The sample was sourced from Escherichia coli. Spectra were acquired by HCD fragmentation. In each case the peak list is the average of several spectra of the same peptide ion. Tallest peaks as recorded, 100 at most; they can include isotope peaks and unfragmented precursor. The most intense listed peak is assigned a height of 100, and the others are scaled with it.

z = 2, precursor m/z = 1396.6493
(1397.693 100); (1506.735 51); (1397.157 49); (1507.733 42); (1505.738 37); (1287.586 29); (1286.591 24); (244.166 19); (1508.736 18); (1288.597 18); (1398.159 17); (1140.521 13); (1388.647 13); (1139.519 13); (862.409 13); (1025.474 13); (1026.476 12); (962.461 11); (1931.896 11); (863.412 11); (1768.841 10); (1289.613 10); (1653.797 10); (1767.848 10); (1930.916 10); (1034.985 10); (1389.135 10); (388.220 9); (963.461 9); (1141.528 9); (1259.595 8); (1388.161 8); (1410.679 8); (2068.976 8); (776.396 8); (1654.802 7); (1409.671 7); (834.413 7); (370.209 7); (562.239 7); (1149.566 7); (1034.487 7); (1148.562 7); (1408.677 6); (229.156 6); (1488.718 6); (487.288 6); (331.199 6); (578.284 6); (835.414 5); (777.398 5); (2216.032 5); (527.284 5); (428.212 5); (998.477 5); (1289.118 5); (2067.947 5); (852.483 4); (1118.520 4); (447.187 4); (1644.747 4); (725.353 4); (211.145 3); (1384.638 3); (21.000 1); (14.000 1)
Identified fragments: {"244.166": "y2", "331.199": "y3", "388.220": "y4", "487.288": "y5", "776.396": "y8", "962.461": "y10", "1148.562": "y12", "1408.677": "y14", "1505.738": "y15", "1767.848": "y17", "1930.916": "y18", "2067.947": "y19", "1034.487": "y19^2", "578.284": "b5", "725.353": "b6", "862.409": "b7", "1025.474": "b8", "1140.521": "b9", "1287.586": "b10", "1384.638": "b11", "1644.747": "b13", "370.209": "y4-H2O", "1488.718": "y15-NH3", "447.187": "b4-H2O", "834.413": "a7", "1388.161": "parent-NH3^2", "777.398": "y8 13C", "835.414": "a7 13C", "863.412": "b7 13C", "963.461": "y10 13C", "1026.476": "b8 13C", "1034.985": "y19^2 13C", "1141.528": "b9 13C", "1149.566": "y12 13C", "1288.597": "b10 13C", "1289.613": "b10 13C2", "1388.647": "parent-NH3^2 13C", "1389.135": "parent-NH3^2 13C2", "1409.671": "y14 13C", "1410.679": "y14 13C2", "1506.735": "y15 13C", "1507.733": "y15 13C2", "1508.736": "y15 13C3", "1768.841": "y17 13C", "1931.896": "y18 13C", "2068.976": "y19 13C"}
Putative peptide: TDTFLFHYN(+0.98)FPPYSVGETGMVGSPK (99%)
Molecular formula: C130H182N28O39S | Calculated mass: 2791.2840 Da | Share of listed intensity explained: 66% | Bond coverage: 14 of 24 | Protein's organism: Escherichia coli